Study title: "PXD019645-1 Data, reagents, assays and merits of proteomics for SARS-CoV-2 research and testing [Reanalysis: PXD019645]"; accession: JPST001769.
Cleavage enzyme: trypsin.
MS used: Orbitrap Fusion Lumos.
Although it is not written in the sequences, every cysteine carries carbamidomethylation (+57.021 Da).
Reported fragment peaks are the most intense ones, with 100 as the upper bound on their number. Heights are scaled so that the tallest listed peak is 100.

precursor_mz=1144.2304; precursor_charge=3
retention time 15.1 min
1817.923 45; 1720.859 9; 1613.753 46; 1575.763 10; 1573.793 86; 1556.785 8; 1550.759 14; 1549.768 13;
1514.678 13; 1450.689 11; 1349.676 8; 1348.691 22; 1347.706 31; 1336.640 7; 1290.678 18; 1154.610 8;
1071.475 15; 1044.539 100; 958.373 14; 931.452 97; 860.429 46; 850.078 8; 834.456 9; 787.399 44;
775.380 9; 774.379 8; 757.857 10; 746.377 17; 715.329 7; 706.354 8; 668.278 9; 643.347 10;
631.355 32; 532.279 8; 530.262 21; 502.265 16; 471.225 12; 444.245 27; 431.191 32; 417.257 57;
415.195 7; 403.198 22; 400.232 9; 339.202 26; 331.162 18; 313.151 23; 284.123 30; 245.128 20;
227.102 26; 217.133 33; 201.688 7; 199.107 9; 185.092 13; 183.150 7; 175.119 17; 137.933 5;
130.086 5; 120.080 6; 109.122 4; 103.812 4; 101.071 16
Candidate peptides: {"TTQLIEM[Oxidation]LHADMNVPFPEGFVIANDVDNKR": 0.55, "TTQLIEMLHADM[Oxidation]NVPFPEGFVIANDVDNKR": 0.45}
Same sequence; the site is what is uncertain.
Precursor neutral mass: 3429.669 Da
Peak identities under the best match: 101.071 = Q immonium, 120.080 = F immonium, 175.119 = y1, 185.092 = b2-H2O, 199.107 = int. PE-CO, 217.133 = int. PF-CO, 227.102 = int. PE, 245.128 = int. PF, 284.123 = int. PEG, 313.151 = b3-H2O, 331.162 = b3, 400.232 = y3-NH3, 417.257 = y3, 431.191 = int. FPEG, 444.245 = b4, 471.225 = int. PFPE, 530.262 = int. PEGFV, 532.279 = y4, 631.355 = y5, 643.347 = int. PEGFVI, 746.377 = y6, 757.857 = b13++, 787.399 = y14++, 860.429 = y7, 931.452 = y8, 1044.539 = y9, 1290.678 = y11, 1347.706 = y12, 1450.689 = b13-CH4SO, 1514.678 = b13, 1549.768 = b14-CH4SO, 1550.759 = y27++, 1556.785 = y14-NH3, 1573.793 = y14, 1613.753 = b14, 1720.859 = y15, 1817.923 = y16